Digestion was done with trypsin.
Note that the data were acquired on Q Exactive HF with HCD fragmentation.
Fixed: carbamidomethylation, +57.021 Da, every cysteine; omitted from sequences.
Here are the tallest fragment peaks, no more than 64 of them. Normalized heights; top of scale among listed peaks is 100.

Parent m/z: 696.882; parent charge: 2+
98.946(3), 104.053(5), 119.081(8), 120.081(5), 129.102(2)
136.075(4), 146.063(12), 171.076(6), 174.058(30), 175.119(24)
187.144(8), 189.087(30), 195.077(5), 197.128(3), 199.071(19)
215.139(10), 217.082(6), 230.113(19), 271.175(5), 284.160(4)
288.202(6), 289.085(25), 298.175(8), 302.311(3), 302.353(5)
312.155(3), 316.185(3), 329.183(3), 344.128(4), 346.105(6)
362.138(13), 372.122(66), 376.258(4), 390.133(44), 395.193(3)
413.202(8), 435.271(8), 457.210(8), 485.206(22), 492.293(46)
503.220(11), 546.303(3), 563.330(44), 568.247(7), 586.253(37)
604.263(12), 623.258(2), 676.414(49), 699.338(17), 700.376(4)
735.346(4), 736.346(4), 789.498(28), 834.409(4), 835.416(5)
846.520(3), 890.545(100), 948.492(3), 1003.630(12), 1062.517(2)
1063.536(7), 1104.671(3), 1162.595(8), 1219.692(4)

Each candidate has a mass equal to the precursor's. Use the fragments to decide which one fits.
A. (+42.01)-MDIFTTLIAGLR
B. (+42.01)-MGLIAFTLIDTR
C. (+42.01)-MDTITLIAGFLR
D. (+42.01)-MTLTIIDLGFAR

Candidate C: (+42.01)-MDTITLIAGFLR. b and y ions matched: 6 for A, 3 for B, 15 for C and 4 for D.

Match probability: 99%
Fragment matches: y8 at 890.55 | b3-H2O at 372.12 | y6 at 676.41 | y4 at 492.29 | b3 at 390.13 | y5 at 563.33 | b5-H2O at 586.25 | b1 at 174.06 | DT-CO internal at 189.09 | y7 at 789.50 | b2 at 289.09 | y1 at 175.12 | b4-H2O at 485.21 | DT-H2O internal at 199.07 | b6-H2O at 699.34 | a3 at 362.14 | y9 at 1003.63 | b5 at 604.26 | a1 at 146.06 | b4 at 503.22 | TI internal at 215.14 | TIT-H2O internal at 298.18 | y3 at 435.27 | TI-CO internal at 187.14 | y2 at 288.20 | DT internal at 217.08 | y2-NH3 at 271.18 | immonium M at 104.05 | immonium F at 120.08 | y5-NH3 at 546.30 | y10 at 1104.67 | TI-H2O internal at 197.13 | TIT internal at 316.19